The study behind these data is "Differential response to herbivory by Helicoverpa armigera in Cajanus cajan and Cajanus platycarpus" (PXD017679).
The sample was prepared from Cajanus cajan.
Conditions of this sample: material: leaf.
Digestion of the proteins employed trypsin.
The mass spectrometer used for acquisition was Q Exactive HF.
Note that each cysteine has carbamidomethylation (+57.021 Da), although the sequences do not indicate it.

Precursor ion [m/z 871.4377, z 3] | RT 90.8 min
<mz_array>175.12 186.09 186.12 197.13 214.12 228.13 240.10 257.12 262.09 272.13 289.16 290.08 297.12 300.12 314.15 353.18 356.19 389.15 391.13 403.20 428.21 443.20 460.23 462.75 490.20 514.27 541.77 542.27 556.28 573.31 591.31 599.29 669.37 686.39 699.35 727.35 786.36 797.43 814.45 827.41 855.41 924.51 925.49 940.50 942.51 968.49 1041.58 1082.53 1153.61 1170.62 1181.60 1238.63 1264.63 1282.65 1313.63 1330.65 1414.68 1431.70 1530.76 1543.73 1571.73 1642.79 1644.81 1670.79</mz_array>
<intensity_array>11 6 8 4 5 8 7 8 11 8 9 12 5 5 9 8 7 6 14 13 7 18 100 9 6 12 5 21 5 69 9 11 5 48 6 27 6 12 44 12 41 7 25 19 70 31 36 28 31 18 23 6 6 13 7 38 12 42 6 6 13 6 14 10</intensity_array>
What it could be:
1. GRDNVGQQINVTCEVQQLLGNNR: very high, 99%
Precursor error: +1.1 ppm
Intensity explained: 95%
Backbone bonds with an ion: 19 of 22
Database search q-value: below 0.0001
Taxon: Cajanus cajan
Peaks accounted for: 175.12 = y_1 | 289.16 = y_2 | 403.20 = y_3 | 460.23 = y_4 | 573.31 = y_5 | 686.39 = y_6 | 814.45 = y_7 | 942.51 = y_8 | 1041.58 = y_9 | 1170.62 = y_10 | 1330.65 = y_11 | 1431.70 = y_12 | 1530.76 = y_13 | 1644.81 = y_14 | 443.20 = b_4 | 542.27 = b_5 | 599.29 = b_6 | 727.35 = b_7 | 855.41 = b_8 | 428.21 = b_8++ | 968.49 = b_9 | 1082.53 = b_10 | 541.77 = b_10++ | 1181.60 = b_11 | 591.31 = b_11++ | 1282.65 = b_12 | 1571.73 = b_14 | 786.36 = b_14++ | 1670.79 = b_15 | 272.13 = y_2-NH3 | 556.28 = y_5-NH3 | 669.37 = y_6-NH3 | 797.43 = y_7-NH3 | 925.49 = y_8-NH3 | 1313.63 = y_11-NH3 | 1414.68 = y_12-NH3 | 1264.63 = b_12-H2O | 514.27 = a_5 | 699.35 = a_7 | 827.41 = a_8 | 940.50 = a_9 | 1153.61 = a_11 | 1543.73 = a_14 | 1642.79 = a_15 | 186.09 = internal GQ | 186.12 = internal NV-CO | 214.12 = internal NV | 228.13 = internal IN | 257.12 = internal QQ | 262.09 = internal TC | 290.08 = internal CE | 314.15 = internal GQQ | 356.19 = internal QIN | 389.15 = internal CEV | 391.13 = internal TCE | 490.20 = internal VTCE